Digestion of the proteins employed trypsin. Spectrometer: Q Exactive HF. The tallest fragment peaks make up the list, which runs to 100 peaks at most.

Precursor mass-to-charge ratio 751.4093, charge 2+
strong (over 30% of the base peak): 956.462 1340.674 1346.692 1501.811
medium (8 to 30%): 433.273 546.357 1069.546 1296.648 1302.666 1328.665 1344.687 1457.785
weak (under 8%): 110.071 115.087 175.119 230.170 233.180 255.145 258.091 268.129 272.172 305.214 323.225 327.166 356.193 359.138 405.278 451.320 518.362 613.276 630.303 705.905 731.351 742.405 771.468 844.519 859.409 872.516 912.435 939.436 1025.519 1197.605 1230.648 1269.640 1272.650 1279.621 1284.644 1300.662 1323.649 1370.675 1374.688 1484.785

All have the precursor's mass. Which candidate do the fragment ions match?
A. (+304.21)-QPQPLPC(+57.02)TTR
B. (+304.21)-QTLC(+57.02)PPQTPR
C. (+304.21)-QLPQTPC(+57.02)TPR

Answer C: (+304.21)-QLPQTPC(+57.02)TPR. For the b and y ions, the match counts are 3 for A, 5 for B and 12 for C.

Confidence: very high
Peak labels:
1501.811 precursor
956.462 y8
433.273 b1
546.357 b2
1069.546 y9
872.516 b5
630.303 y5
771.468 b4
272.172 y2
255.145 y2-NH3
518.362 a2
405.278 a1
305.214 intact tag
613.276 y5-NH3
731.351 y6
939.436 y8-NH3
175.119 y1
359.138 int(TPC(+57.02))
859.409 y7
742.405 precursor-H2O^2
327.166 int(PQT)
844.519 a5
356.193 y3-NH3
1230.648 b8